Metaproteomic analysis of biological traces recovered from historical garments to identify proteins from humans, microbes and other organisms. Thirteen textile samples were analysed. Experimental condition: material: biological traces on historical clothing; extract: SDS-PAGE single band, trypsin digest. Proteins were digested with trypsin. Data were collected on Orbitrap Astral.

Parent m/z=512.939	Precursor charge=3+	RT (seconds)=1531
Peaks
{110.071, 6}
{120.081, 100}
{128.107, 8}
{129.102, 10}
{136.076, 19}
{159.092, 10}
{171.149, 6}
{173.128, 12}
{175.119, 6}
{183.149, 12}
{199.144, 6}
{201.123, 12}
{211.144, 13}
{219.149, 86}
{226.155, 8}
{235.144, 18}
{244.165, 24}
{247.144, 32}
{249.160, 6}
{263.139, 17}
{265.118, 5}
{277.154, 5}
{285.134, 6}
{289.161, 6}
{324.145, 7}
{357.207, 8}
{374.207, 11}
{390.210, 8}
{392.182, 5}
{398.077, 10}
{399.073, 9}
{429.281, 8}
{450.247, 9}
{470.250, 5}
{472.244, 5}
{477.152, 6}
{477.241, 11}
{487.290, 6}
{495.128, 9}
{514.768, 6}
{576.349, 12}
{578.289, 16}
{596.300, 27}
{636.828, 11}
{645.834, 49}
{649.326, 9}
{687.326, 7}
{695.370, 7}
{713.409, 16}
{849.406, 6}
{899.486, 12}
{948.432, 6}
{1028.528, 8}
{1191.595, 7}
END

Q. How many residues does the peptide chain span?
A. The peptide has 12 residues.

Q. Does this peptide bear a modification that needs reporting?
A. The answer is no.

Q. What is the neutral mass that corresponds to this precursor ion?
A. 1535.795 Da; that is (m/z − 1.00728) times 3.

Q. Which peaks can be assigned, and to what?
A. 244.17 = y2 | 429.28 = y4 | 576.35 = y5 | 713.41 = y6 | 357.21 = y6^2 | 899.49 = y7 | 450.25 = y7^2 | 1028.53 = y8 | 514.77 = y8^2 | 1191.60 = y9 | 596.30 = y9^2 | 645.83 = y10^2 | 695.37 = y11^2 | 247.14 = b2 | 129.10 = y1-18 | 226.16 = y2-18 | 636.83 = y10-18^2 | 219.15 = a2 | 171.15 = internal-VV-28 | 199.14 = internal-VV | 235.14 = internal-VY-28 | 263.14 = internal-VY | 285.13 = internal-HF | 324.15 = internal-WH | 392.18 = internal-VYE | 470.25 = internal-HFGK | 110.07 = imm. H | 120.08 = imm. F | 136.08 = imm. Y | 159.09 = imm. W

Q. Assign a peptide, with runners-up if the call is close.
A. FVVYEWHFGKPK
How sure: confident, 99%

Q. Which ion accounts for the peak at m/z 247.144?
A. The ion observed at m/z 247.144 is b2. It represents the first 2 residues (FV), charge 1+.